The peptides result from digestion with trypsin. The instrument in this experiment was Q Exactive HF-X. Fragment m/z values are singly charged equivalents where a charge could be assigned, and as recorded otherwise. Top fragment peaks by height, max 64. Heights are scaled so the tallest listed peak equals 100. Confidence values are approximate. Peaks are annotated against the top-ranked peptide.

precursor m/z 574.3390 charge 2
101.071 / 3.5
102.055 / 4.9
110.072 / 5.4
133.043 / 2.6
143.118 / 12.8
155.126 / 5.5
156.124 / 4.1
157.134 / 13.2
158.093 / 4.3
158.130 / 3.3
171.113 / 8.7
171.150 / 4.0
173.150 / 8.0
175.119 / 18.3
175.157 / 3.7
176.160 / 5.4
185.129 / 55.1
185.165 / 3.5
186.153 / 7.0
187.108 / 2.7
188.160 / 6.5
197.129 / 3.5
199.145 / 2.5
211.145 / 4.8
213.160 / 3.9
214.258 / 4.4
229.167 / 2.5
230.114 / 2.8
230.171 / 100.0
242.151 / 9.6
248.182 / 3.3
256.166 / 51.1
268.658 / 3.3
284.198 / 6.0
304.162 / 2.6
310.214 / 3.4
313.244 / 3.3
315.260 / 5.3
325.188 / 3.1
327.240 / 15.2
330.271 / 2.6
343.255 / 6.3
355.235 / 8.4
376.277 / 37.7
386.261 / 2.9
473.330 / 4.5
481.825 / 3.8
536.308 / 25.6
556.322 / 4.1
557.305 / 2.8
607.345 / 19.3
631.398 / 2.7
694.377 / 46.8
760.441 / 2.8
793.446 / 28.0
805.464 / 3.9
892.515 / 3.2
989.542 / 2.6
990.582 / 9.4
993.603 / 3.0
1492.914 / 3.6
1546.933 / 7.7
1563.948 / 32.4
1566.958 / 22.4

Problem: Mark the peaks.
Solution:
376.28  y1
536.31  y2
607.35  y3
694.38  y4
793.45  y5
892.52  y6
185.13  b2
256.17  b3
355.24  b4
157.13  a2
327.24  a4
143.12  int. AV-CO
171.11  int. AV
171.15  int. VV-CO
187.11  int. VS
199.15  int. VV
242.15  int. AAV
133.04  immonium C(cam)
230.17  tag ion

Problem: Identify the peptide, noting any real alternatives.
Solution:
#1 LAAVVSAC[+57.0215]K[+229.1629] | near certain, 99%

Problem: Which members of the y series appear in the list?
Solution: y1, y2, y3, y4, y5 and y6.

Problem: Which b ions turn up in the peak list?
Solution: b2, b3 and b4.